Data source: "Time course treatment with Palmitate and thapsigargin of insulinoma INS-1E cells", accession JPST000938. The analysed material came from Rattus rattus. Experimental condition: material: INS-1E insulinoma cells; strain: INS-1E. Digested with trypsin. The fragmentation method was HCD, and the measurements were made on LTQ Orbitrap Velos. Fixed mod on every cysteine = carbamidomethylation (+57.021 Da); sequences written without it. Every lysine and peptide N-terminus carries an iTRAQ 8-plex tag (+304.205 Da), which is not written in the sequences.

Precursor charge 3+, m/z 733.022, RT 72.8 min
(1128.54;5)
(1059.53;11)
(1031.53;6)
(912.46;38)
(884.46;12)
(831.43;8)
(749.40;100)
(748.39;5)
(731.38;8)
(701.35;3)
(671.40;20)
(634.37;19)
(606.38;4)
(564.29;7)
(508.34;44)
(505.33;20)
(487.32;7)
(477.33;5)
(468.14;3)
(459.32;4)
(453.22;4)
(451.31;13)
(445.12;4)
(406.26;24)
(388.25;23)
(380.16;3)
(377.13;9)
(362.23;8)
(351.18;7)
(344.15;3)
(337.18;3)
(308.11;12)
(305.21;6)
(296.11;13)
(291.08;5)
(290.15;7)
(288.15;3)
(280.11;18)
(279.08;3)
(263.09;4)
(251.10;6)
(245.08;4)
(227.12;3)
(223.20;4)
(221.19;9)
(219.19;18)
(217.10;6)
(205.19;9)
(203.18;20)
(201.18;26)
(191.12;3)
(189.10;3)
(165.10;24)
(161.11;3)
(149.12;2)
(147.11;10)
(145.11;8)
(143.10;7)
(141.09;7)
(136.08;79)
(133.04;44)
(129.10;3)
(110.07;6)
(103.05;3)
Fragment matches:
| m/z | ion |
|---|---|
| 451.31 | y1 +K |
| 508.34 | y2 +G |
| 671.40 | y3 +Y |
| 831.43 | y4 +C |
| 406.26 | b1 +T |
| 505.33 | b2 +V |
| 634.37 | b3 +E |
| 749.40 | b4 +D |
| 912.46 | b5 +Y |
| 1059.53 | b6 +F |
| 487.32 | b2-H2O |
| 731.38 | b4-H2O |
| 477.33 | a2 |
| 606.38 | a3 |
| 884.46 | a5 |
| 1031.53 | a6 |
| 245.08 | ED internal |
| 280.11 | FC-CO internal |
| 308.11 | FC internal |
| 344.15 | VED internal |
| 468.14 | CFC internal |
| 133.04 | immonium C(cam) |
| 136.08 | immonium Y |
| 305.21 | whole tag |
Interpretation: TVEDYFCFCYGK, 99%
Molecular formula: C86[13C]14H145N21[15N]2O28S2
Calculated monoisotopic mass: 2196.0481 Da
Share of listed intensity explained: 63%
Backbone bonds with an ion: 10 of 11
Protein match: General transcription factor II-I (Gtf2i, Q5U2Y1)
Neutral mass: 2196.044 Da
Order taken from the database: C7-F8